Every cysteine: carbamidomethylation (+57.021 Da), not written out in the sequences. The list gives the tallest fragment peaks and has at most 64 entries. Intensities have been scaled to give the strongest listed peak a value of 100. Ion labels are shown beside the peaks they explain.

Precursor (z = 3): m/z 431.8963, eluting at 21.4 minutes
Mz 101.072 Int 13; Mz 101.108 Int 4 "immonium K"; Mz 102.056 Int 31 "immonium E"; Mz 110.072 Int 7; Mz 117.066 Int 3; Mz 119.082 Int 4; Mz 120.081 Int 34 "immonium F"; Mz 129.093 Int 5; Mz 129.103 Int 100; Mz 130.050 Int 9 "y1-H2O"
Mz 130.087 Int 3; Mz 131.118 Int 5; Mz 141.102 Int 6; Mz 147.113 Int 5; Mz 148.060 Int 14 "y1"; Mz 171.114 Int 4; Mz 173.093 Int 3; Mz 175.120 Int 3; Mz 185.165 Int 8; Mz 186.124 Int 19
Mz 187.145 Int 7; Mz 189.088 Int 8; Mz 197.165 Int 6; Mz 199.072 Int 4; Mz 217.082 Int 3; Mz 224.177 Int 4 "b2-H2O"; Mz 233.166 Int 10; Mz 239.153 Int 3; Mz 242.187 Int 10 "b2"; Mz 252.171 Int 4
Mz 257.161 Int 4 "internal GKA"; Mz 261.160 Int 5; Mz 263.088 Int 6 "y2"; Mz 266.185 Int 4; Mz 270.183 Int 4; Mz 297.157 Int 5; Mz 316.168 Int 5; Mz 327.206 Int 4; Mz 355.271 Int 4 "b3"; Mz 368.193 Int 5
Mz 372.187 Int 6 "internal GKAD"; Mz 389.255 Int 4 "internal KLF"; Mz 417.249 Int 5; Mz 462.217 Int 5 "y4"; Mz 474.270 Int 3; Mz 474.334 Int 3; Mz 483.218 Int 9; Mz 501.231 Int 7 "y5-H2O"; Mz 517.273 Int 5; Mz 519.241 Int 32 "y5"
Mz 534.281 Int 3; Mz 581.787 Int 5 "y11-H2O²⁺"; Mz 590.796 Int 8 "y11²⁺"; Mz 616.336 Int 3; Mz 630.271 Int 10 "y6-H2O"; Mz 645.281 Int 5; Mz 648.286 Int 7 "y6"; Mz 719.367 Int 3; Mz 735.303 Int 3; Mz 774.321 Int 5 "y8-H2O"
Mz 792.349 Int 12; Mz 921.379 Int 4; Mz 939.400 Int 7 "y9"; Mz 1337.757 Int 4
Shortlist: {"IKLFGSEGKADE": "99%"}
Elemental formula: C57H92N14O20
Theoretical neutral mass: 1292.6612 Da
Explained intensity: 40%
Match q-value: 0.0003
Source protein: Fructose-1,6-bisphosphate aldolase, class II (fba, B0MEJ1)
Position in protein: 278-289
Observed mass: 1292.667 Da

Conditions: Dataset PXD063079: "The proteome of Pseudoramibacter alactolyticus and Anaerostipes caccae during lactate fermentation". Species in the dataset: Anaerostipes caccae and Pseudoramibacter alactolyticus. The protease used was trypsin. Instrument used: Q Exactive. Fragmentation used: HCD.